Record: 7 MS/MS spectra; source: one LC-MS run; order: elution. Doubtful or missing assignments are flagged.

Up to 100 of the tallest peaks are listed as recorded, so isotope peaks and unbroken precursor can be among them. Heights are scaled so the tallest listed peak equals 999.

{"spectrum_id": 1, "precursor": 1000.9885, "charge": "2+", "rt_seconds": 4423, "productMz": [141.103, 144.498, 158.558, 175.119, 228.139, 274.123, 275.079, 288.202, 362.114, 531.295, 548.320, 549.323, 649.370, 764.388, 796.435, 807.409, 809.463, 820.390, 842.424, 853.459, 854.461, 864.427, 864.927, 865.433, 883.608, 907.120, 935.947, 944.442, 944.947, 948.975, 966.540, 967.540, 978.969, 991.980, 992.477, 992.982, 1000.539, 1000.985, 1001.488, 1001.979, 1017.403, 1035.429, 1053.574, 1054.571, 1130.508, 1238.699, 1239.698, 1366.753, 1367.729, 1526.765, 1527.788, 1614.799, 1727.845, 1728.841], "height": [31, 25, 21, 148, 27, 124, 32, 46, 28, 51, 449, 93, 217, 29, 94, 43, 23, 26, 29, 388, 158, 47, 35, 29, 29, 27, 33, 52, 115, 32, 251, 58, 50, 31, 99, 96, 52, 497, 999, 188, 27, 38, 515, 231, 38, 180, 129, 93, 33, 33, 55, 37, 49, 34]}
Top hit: IC(cam)NSC(cam)QK(cam)SLGFTPYLR (0.90)
Taxon: Nematostella vectensis
Fragment matches:
ion	m/z
y(1)	175.119
b(2)	274.123
int(C(cam)N)	275.079
y(2)	288.202
int(C(cam)NS)	362.114
y(4)-NH3	531.295
y(4)	548.320
y(4)+i	549.323
y(5)	649.370
y(6)	796.435
y(13)²⁺	807.409
y(7)	853.459
y(7)+i	854.461
y(14)²⁺	864.427
y(14)²⁺+i	864.927
y(14)²⁺+2i	865.433
y(15)-NH3²⁺	935.947
y(15)²⁺	944.442
y(15)²⁺+i	944.947
y(8)	966.540
y(8)+i	967.540
prec-H2O²⁺	991.980
prec-NH3²⁺	992.477
prec-NH3²⁺+i	992.982
prec²⁺	1000.985
prec²⁺+i	1001.488
b(8)	1035.429
y(9)	1053.574
y(9)+i	1054.571
b(9)-H2O	1130.508
y(10)	1238.699
y(10)+i	1239.698
y(11)	1366.753
y(12)	1526.765
y(14)	1727.845
y(14)+i	1728.841

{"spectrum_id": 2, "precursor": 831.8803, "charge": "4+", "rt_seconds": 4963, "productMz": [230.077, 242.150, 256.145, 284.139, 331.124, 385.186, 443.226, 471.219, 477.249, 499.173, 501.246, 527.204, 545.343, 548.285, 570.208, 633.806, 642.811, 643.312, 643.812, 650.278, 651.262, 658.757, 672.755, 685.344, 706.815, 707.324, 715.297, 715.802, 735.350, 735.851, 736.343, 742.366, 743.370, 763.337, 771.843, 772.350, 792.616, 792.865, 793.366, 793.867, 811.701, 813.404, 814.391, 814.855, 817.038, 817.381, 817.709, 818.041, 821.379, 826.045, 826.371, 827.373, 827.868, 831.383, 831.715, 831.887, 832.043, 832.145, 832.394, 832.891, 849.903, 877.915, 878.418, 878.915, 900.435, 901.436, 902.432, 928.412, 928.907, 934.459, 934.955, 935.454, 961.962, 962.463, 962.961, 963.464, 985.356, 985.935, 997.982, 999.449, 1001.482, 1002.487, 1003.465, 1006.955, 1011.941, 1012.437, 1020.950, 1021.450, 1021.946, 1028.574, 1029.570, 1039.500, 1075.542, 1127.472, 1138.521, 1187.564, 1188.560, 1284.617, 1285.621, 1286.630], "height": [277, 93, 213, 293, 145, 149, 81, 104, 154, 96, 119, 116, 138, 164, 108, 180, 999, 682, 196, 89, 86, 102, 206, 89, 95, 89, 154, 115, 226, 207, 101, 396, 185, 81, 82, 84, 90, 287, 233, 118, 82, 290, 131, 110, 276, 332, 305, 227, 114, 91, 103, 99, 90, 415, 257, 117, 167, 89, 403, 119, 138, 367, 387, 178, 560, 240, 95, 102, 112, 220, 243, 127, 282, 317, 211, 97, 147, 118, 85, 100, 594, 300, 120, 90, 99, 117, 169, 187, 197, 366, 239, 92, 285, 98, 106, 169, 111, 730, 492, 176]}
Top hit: (carb)-DATGNC(cam)HADKAC(cam)IIGLDGGAPWTSAGHAC(cam)AVK (0.85)
Taxon: Nematostella vectensis
Fragment matches:
ion	m/z
b(2)	230.077
int(PW-CO)	256.145
int(PW)	284.139
b(3)	331.124
int(PWT)	385.186
y(4)	477.249
y(10)²⁺	501.246
y(5)	548.285
y(12)-H2O²⁺	633.806
y(12)²⁺	642.811
y(12)²⁺+i	643.312
y(12)²⁺+2i	643.812
b(12)²⁺	672.755
y(6)	685.344
y(15)²⁺	735.350
y(15)²⁺+i	735.851
y(7)	742.366
y(7)+i	743.370
y(16)²⁺	792.865
y(16)²⁺+i	793.366
y(16)²⁺+2i	793.867
y(8)	813.404
y(18)²⁺	877.915
y(18)²⁺+i	878.418
y(18)²⁺+2i	878.915
y(9)	900.435
y(9)+i	901.436
y(9)+2i	902.432
b(17)²⁺	928.412
b(17)²⁺+i	928.907
y(19)²⁺	934.459
y(19)²⁺+i	934.955
y(19)²⁺+2i	935.454
y(10)	1001.482
y(10)+i	1002.487
b(20)-H2O²⁺	1011.941
b(20)-H2O²⁺+i	1012.437
b(20)²⁺	1020.950
b(20)²⁺+i	1021.450
b(20)²⁺+2i	1021.946
y(11)	1187.564
y(11)+i	1188.560
y(12)	1284.617
y(12)+i	1285.621
y(12)+2i	1286.630

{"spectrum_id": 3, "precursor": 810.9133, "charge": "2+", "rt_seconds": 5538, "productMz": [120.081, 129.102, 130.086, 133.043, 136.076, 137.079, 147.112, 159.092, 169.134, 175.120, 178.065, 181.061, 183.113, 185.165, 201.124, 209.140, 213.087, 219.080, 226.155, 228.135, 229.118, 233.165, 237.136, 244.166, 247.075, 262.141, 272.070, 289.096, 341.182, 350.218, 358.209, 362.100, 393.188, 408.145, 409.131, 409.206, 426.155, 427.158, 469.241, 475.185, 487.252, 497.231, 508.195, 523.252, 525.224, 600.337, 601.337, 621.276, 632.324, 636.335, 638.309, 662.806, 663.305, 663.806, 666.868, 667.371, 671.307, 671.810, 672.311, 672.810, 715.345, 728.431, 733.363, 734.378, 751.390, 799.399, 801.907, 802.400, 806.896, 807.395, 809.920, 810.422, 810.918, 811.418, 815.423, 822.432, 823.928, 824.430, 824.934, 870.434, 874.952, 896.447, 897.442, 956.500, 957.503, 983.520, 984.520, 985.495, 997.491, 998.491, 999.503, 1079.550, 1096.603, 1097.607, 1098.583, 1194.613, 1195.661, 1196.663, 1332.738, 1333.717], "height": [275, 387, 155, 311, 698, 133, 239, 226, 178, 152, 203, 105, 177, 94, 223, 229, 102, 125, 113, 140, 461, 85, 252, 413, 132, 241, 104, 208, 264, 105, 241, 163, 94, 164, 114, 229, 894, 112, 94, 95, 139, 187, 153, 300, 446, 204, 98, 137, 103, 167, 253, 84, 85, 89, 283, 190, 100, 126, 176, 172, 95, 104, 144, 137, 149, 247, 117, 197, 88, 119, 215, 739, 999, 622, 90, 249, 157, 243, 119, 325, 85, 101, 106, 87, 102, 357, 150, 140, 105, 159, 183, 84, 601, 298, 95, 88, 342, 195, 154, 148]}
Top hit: C(cam)QHVILAYLNFDK (0.99)
Taxon: Nematostella vectensis
Fragment matches:
ion	m/z
immonium F	120.081
y(1)-H2O	129.102
y(1)-NH3	130.086
a(1)	133.043
immonium Y	136.076
immonium Y+i	137.079
y(1)	147.112
int(HV-CO)	209.140
int(LN)	228.135
int(HV)	237.136
y(2)	262.141
b(2)-NH3	272.070
b(2)	289.096
int(HVI)	350.218
b(3)-H2O	408.145
b(3)-NH3	409.131
y(3)	409.206
b(3)	426.155
b(3)+i	427.158
a(4)	497.231
b(4)-NH3	508.195
y(4)	523.252
b(4)	525.224
b(5)-NH3	621.276
y(5)	636.335
b(5)	638.309
y(11)²⁺	666.868
y(11)²⁺+i	667.371
b(6)	751.390
y(6)	799.399
prec-H2O²⁺	801.907
prec-NH3²⁺	802.400
prec²⁺	810.918
prec²⁺+i	811.418
b(7)	822.432
y(7)	870.434
a(8)	957.503
y(8)	983.520
y(8)+i	984.520
b(8)	985.495
y(9)	1096.603
y(9)+i	1097.607
b(9)	1098.583
b(10)-H2O	1194.613
y(10)	1195.661
y(10)+i	1196.663
y(11)	1332.738

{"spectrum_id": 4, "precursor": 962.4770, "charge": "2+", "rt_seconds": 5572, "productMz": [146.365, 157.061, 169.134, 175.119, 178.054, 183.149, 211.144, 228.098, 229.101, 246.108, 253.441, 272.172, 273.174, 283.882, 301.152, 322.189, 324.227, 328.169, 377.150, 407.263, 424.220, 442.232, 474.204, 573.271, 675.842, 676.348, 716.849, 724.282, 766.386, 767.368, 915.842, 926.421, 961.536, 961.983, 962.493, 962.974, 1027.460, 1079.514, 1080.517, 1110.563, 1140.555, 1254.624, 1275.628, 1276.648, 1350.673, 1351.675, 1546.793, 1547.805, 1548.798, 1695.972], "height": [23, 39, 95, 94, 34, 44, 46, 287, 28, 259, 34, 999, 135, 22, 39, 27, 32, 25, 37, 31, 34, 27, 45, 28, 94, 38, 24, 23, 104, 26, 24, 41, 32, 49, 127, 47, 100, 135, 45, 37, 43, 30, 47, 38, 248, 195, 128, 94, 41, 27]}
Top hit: SSAMPVPIITC(cam)PNPADPR at M+1 (0.99)
Taxon: Nematostella vectensis
Fragment matches:
ion	m/z
b(2)-H2O	157.061
y(1)	175.119
int(PI-CO)	183.149
int(PI)	211.144
b(3)-H2O	228.098
int(MP)	229.101
b(3)	246.108
y(2)	272.172
y(2)+i	273.174
int(PII)	324.227
int(MPV)	328.169
b(4)	377.150
int(PVPI)	407.263
b(5)	474.204
b(6)	573.271
y(12)²⁺	675.842
y(12)²⁺+i	676.348
y(7)	766.386
y(8)	926.421
prec²⁺	961.983
prec²⁺+i	962.493
y(9)	1027.460
y(10)	1140.555
b(12)	1254.624
y(12)	1350.673
y(12)+i	1351.675
y(14)	1546.793
y(14)+i	1547.805
y(14)+2i	1548.798

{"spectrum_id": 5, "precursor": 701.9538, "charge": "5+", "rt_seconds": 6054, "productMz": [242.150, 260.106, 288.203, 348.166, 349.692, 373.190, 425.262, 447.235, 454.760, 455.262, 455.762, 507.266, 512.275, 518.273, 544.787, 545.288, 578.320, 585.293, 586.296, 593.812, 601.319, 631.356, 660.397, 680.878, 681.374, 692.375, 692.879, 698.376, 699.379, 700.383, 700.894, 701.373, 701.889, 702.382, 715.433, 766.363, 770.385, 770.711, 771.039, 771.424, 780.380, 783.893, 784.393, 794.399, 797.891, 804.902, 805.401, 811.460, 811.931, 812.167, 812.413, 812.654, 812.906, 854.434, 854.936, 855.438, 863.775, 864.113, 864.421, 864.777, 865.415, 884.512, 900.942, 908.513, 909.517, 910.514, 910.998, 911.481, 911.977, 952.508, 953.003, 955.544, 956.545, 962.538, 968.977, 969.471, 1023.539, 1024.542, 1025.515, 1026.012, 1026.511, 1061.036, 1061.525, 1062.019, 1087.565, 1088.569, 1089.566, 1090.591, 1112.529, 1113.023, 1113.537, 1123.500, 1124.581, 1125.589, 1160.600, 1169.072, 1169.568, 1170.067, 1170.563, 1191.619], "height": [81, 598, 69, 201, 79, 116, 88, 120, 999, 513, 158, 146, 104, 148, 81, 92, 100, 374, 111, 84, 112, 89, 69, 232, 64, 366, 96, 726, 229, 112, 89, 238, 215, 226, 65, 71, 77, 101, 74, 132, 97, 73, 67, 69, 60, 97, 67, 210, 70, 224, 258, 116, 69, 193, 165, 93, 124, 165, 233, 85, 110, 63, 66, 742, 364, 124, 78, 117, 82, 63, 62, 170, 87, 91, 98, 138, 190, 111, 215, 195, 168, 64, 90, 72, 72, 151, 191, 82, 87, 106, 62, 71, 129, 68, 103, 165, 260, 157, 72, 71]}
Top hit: C(cam)VLGAQHPEMPPVVTHN(deam)VLNDATDPILC(cam)HIR at M+1 (0.50); C(cam)VLGAQHPEMPPVVTHNVLNDATDPILC(cam)HIR at M+2 (0.40)
Taxon: Nematostella vectensis
Fragment matches, assuming the first:
ion	m/z
int(LGA)	242.150
b(2)	260.106
y(2)	288.203
y(5)²⁺	349.692
b(3)	373.190
y(3)	425.262
y(7)²⁺	454.760
y(7)²⁺+i	455.262
y(7)²⁺+2i	455.762
y(8)²⁺	512.275
y(4)	585.293
y(4)+i	586.296
int(PPVVTH)	631.356
y(5)	698.376
y(5)+i	699.379
y(5)+2i	700.383
b(7)	766.363
y(6)	811.460
y(7)	908.513
y(7)+i	909.517
y(7)+2i	910.514
y(8)	1023.539
y(8)+i	1024.542
b(10)	1123.500
y(9)	1124.581
y(9)+i	1125.589
y(21)²⁺	1191.619

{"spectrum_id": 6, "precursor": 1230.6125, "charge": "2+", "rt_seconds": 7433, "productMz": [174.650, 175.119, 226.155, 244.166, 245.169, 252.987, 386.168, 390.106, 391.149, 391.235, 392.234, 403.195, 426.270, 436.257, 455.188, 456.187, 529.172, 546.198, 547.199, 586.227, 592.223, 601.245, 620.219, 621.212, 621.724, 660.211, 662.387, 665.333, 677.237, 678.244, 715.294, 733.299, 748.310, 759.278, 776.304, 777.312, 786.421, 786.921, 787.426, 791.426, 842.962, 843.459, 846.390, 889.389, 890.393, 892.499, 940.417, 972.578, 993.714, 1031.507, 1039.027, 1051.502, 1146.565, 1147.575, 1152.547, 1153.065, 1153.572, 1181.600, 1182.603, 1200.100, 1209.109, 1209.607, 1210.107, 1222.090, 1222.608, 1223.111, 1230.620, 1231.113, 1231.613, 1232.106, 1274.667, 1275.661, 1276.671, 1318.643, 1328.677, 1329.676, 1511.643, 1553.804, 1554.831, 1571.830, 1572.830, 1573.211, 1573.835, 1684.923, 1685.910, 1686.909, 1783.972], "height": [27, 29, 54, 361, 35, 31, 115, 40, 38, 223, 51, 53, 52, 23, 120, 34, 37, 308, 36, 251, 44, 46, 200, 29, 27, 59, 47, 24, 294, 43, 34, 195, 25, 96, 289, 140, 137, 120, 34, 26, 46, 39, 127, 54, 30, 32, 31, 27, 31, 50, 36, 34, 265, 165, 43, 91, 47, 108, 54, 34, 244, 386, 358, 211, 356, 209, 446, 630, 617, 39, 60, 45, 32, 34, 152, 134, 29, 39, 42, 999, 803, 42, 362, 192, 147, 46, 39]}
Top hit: (carb)-LGGDC(cam)MVIPSIKPEEEGTIFPK (0.80)
Fragment matches:
ion	m/z
y(2)-H2O	226.155
y(2)	244.166
y(2)+i	245.169
b(4)	386.168
int(GGDC(cam))	390.106
int(C(cam)MV)	391.149
y(3)	391.235
int(PSIK)	426.270
b(5)	546.198
b(5)+i	547.199
y(6)	662.387
b(6)	677.237
b(6)+i	678.244
a(7)	748.310
b(7)	776.304
b(7)+i	777.312
y(14)²⁺	786.421
y(14)²⁺+i	786.921
y(14)²⁺+2i	787.426
y(7)	791.426
y(15)²⁺	842.962
y(15)²⁺+i	843.459
b(8)	889.389
b(8)+i	890.393
y(16)²⁺	892.499
y(9)-H2O	1031.507
y(10)	1146.565
y(10)+i	1147.575
prec-NH3²⁺	1222.090
y(11)	1274.667
y(11)+i	1275.661
y(11)+2i	1276.671
y(14)-H2O	1553.804
y(14)	1571.830
y(14)+i	1572.830
y(14)+2i	1573.835
y(15)	1684.923
y(16)	1783.972

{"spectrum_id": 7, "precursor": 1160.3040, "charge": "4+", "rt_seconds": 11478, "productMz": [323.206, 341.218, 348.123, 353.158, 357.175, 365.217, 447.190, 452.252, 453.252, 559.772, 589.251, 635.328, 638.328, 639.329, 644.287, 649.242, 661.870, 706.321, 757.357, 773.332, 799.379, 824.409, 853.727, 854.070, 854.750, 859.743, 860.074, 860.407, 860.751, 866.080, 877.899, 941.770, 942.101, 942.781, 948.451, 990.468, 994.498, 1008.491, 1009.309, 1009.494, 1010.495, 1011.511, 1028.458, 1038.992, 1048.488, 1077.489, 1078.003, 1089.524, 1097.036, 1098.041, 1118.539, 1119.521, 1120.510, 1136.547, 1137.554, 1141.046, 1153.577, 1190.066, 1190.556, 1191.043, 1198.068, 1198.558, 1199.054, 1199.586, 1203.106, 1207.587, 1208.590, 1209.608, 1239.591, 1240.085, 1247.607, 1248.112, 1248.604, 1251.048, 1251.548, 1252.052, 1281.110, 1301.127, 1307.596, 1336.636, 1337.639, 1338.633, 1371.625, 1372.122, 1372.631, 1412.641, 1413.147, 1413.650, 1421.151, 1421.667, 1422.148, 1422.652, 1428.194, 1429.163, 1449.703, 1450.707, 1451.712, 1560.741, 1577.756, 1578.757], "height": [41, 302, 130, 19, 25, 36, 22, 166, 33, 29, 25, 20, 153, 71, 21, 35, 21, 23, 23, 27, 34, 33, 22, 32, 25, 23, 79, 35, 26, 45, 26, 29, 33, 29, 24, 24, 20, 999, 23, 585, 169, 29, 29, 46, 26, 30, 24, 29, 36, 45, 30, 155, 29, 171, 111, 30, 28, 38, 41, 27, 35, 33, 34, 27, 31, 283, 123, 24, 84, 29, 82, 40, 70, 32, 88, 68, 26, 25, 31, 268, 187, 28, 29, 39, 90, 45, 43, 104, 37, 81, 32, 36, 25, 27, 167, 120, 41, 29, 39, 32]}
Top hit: not identified

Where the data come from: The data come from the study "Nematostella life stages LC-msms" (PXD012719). Sampled organism(s): Nematostella vectensis. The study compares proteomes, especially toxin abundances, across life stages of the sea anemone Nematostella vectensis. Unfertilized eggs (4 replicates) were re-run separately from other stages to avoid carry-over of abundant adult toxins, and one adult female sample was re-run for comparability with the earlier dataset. The proteins had been digested by trypsin. MS/MS on Q Exactive, fragmentation by HCD.